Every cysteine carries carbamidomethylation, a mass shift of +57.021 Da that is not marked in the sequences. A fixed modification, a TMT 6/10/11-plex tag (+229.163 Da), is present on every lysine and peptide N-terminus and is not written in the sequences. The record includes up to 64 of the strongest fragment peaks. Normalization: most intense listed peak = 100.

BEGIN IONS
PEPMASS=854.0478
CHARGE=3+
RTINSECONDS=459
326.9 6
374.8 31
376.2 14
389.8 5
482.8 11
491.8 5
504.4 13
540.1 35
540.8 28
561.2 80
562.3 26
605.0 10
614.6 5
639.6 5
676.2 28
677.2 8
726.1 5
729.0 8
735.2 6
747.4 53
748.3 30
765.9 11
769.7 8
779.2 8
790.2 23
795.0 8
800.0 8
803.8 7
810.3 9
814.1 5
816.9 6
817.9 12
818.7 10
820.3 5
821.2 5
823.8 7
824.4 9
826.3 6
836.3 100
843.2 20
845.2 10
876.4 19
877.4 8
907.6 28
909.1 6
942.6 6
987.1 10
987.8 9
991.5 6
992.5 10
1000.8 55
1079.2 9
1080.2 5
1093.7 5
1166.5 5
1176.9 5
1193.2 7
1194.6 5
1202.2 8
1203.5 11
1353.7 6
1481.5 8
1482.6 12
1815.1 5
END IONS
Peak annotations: b4^2+ (374.8); y1 (376.2); b6^2+ (482.8); y2 (504.4); b7^2+ (540.1); y3 (561.2); y3 isotope (562.3); b8^2+ (605.0); y5 (747.4); b11-H2O^2+ (769.7); b12^2+ (843.2); y6 (876.4); y6 isotope (877.4); b13^2+ (907.6); b15-H2O^2+ (991.5); b15^2+ (1000.8); y11 (1481.5)
Rank 1: CRSDSEDECSTQEADGQK (very strong)
Molecular formula: C93[13C]8H164N28[15N]2O43S2
Mass error: -0.1 ppm
Share of listed intensity explained: 45%
Order not shown by the fragments: C1-D4, S5-E6, C9-Q12, A14-D15

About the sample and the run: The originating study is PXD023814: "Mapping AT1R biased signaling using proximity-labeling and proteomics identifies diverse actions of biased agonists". Sample organism: Homo sapiens. Conditions of this sample: material: cells (streptavidin-enriched proximity-labeled proteins); genotype: doxycycline-inducible AT1R-APEX overexpression; extract: biotin-streptavidin enrichment; method: TMT multiplexed labeling, Orbitrap. The peptides result from digestion with trypsin. Fragmented by CID. Fragments were measured at unit resolution, so match them within 0.5 m/z.